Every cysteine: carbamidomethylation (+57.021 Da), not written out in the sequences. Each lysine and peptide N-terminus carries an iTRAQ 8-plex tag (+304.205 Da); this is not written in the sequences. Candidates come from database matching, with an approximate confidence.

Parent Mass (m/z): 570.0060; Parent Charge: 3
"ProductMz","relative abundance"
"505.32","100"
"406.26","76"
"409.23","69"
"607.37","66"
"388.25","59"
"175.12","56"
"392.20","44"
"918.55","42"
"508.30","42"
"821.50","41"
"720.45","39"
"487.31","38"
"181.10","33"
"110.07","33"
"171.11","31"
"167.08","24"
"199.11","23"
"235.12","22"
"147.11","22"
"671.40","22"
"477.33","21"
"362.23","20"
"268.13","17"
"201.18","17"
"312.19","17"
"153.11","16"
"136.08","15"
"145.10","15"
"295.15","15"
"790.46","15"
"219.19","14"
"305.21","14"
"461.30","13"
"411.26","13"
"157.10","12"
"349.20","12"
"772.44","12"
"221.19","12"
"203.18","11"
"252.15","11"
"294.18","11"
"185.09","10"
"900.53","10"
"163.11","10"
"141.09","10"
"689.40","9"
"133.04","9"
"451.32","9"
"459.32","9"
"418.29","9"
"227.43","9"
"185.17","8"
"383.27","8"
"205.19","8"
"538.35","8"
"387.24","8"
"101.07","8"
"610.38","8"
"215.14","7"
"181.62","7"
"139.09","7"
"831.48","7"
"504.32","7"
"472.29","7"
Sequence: TVPSTPTLVVPHR
Posterior probability: 99%
Modifications: only the fixed ones | Chemical formula: C70[13C]7H130N21[15N]O21 | Precursor mass error: -1.4 ppm | Cleavages seen: 10 of 12 | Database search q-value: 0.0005 | Precursor neutral mass: 1706.996 Da | Order taken from the database: P3-S4, P11-H12
Fragment annotation: imm H = 110.07 | internal PS-CO = 157.10 | internal PS-H2O = 167.08 | internal TP-CO = 171.11 | y1 = 175.12 | internal TP-H2O = 181.10 | internal PS = 185.09 | internal TP = 199.11 | internal TL = 215.14 | internal PH = 235.12 | y2-NH3 = 295.15 | y3-NH3 = 392.20 | b1 = 406.26 | y3 = 409.23 | y7²⁺ = 411.26 | a2 = 477.33 | b2-H2O = 487.31 | b2 = 505.32 | y4 = 508.30 | y5 = 607.37 | b4-H2O = 671.40 | b4 = 689.40 | y6 = 720.45 | b5-H2O = 772.44 | b5 = 790.46 | y7 = 821.50 | y8-H2O = 900.53 | y8 = 918.55

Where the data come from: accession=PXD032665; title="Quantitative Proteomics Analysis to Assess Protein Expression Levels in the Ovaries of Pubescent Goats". Species: Capra hircus. Recorded for this sample: strain: Anhui white goat; material: ovary; itraq mix: prepubertal and pubertal ovaries. Enzyme: trypsin. The spectra were recorded on Q Exactive HF.